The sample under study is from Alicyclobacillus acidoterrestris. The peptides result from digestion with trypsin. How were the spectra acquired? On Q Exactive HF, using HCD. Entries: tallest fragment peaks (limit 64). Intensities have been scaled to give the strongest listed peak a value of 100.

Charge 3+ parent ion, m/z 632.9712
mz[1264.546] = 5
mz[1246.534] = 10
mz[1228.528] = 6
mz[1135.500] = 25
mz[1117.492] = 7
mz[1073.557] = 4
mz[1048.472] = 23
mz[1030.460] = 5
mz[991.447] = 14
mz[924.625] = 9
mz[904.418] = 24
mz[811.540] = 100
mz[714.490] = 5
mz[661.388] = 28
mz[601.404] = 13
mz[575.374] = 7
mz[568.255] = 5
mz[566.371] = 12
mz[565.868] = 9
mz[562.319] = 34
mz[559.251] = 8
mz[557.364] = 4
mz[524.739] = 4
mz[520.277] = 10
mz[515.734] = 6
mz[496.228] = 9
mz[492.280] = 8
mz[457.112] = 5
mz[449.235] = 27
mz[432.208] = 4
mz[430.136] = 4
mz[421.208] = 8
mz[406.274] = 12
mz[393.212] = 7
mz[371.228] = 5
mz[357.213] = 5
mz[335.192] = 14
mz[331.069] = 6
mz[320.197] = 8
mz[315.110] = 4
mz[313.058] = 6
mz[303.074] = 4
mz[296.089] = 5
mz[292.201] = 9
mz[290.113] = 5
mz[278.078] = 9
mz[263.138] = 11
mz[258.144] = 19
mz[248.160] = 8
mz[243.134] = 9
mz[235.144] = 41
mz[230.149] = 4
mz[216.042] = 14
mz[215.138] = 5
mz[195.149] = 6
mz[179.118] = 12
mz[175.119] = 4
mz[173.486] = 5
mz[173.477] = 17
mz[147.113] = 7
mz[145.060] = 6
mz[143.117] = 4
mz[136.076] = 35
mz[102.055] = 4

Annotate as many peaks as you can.
147.113 y1, 248.160 y2, 335.192 y3, 449.235 y4, 562.319 y5, 661.388 y6, 904.418 y7, 991.447 y8, 496.228 y8++, 1048.472 y9, 524.739 y9++, 1135.500 y10, 568.255 y10++, 1264.546 y11, 263.138 b2, 520.277 b5, 230.149 y2-H2O, 432.208 y4-NH3, 1030.460 y9-H2O, 515.734 y9-H2O++, 1117.492 y10-H2O, 559.251 y10-H2O++, 1246.534 y11-H2O, 235.144 a2, 492.280 a5, 145.060 SG internal, 215.138 LE-CO internal, 243.134 LE internal, 258.144 SGI internal, 303.074 SY[Phospho]-CO internal, 313.058 SY[Phospho]-H2O internal, 331.069 SY[Phospho] internal, 371.228 SGIL internal, 421.208 YSGI internal, 430.136 SY[Phospho]V internal, 102.055 immonium E, 136.076 immonium Y, 216.042 immonium Y(ph)

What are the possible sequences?
1) VYSGILESGSY[Phospho]VLNSTK - firm, 99%